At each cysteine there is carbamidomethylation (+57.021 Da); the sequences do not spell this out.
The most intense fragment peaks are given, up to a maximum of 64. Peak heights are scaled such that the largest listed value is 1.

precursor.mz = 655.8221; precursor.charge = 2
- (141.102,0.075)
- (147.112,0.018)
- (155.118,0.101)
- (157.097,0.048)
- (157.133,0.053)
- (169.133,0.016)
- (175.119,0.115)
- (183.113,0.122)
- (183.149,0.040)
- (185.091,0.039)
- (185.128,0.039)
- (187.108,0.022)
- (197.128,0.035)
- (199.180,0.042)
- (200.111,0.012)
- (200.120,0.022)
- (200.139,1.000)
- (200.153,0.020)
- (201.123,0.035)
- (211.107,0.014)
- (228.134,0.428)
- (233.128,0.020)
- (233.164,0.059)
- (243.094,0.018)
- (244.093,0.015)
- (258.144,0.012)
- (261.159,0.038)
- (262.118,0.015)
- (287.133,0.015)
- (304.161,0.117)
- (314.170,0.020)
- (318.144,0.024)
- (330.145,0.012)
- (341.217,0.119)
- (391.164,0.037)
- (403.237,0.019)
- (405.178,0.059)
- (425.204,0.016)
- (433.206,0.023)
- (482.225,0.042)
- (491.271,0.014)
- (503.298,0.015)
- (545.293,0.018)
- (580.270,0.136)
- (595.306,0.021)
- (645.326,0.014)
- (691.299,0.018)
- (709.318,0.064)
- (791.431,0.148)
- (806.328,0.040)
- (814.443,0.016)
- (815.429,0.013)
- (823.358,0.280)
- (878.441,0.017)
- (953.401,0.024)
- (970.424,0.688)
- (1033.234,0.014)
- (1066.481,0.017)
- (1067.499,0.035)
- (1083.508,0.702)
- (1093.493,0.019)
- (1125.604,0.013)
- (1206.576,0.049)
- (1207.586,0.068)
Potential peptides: {"NIIFNEFEER": "confident, 99%"}
Elemental formula: C59H87N15O19
Intensity explained: 73%
Neutral mass: 1309.630 Da
Order not shown by the fragments: N1-I2
Explained peaks: 175.119 is y1, 200.139 is a2, 211.107 is b2-17, 228.134 is b2, 233.164 is int(IF-28), 244.093 is int(NE), 261.159 is int(IF), 262.118 is int(FN), 287.133 is y2-17, 304.161 is y2, 341.217 is b3, 391.164 is int(FNE), 433.206 is y3, 580.270 is y4, 691.299 is y5-18, 709.318 is y5, 806.328 is y6-17, 823.358 is y6, 878.441 is b7, 953.401 is y7-17, 970.424 is y7, 1066.481 is y8-17, 1083.508 is y8

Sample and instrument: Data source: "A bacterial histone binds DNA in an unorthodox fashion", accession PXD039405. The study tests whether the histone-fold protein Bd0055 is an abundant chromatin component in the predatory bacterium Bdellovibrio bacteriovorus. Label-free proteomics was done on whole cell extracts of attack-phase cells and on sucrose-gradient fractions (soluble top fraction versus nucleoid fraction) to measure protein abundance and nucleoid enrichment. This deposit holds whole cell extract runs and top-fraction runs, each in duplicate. Sample details: organism: Bdellovibrio bacteriovorus; material: cells; extract: whole cell extract; method: Q Exactive, HCD, 120 min gradient. Proteolytic enzyme: trypsin. Fragmentation technique: HCD.